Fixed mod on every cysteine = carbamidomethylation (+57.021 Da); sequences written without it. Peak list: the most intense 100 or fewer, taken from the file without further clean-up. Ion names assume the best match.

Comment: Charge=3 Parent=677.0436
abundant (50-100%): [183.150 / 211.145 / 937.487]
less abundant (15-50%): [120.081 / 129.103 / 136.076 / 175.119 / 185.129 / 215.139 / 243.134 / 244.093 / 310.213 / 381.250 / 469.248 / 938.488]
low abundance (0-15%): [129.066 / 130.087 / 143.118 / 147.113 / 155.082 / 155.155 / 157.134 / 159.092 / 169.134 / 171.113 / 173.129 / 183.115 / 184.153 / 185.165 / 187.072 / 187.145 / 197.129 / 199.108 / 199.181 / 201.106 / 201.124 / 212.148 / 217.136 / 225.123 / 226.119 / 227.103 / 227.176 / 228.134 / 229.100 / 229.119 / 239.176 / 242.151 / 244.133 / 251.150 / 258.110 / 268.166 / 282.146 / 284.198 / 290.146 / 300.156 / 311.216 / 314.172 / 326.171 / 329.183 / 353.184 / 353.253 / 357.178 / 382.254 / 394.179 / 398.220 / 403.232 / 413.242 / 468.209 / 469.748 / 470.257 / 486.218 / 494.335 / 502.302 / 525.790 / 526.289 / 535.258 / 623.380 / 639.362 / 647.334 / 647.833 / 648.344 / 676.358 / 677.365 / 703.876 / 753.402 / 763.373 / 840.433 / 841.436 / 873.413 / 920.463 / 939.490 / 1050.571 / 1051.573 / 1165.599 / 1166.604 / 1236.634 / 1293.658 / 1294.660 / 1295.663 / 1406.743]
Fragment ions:
y_1 175.12
y_2 290.15
y_3 403.23
y_4 502.30
y_5 639.36
y_6 753.40
y_7 840.43
y_8 937.49
y_8²⁺ 469.25
y_9 1050.57
y_9²⁺ 525.79
y_10 1165.60
y_11 1236.63
y_12 1293.66
y_12²⁺ 647.33
y_13 1406.74
y_13²⁺ 703.88
b_2 211.15
b_3 310.21
b_4 381.25
b_5 494.34
b_6 623.38
y_8-NH3 920.46
a_2 183.15
a_4 353.25
internal-GA 129.07
internal-AV-CO 143.12
internal-AL-CO 157.13
internal-AV 171.11
internal-AL 185.13
internal-AD 187.07
internal-DL-CO 201.12
internal-LE-CO 215.14
internal-LE-H2O 225.12
internal-DL 229.12
internal-AVA 242.15
internal-LE 243.13
internal-GAD 244.09
internal-EIG-H2O 282.15
internal-VAL 284.20
internal-EIG 300.16
internal-ALE 314.17
internal-DLP 326.17
internal-IGAD 357.18
internal-VALE 413.24
internal-PSNHVI 648.34
a_2 M+1 184.15
b_2 M+1 212.15
b_3 M+1 311.22
b_4 M+1 382.25
y_8²⁺ M+1 469.75
y_9²⁺ M+1 526.29
y_12²⁺ M+1 647.83
y_7 M+1 841.44
y_8 M+1 938.49
y_8 M+2 939.49
y_9 M+1 1051.57
y_10 M+1 1166.60
y_12 M+1 1294.66
y_12 M+2 1295.66
Top candidate: [+26.0157]-IAVALEIGADLPSNHVIDR
Probability correct: 0.90
Theoretical neutral mass: 2028.1004 Da
Bond coverage: 17 of 18
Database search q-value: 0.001
Organism: Homo sapiens
Neutral mass: 2028.109 Da

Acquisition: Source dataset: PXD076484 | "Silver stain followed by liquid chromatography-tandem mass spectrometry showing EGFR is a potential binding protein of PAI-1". Material from Homo sapiens was analysed. The protease here was trypsin. The instrument was Q Exactive Plus, and the fragmentation method was HCD.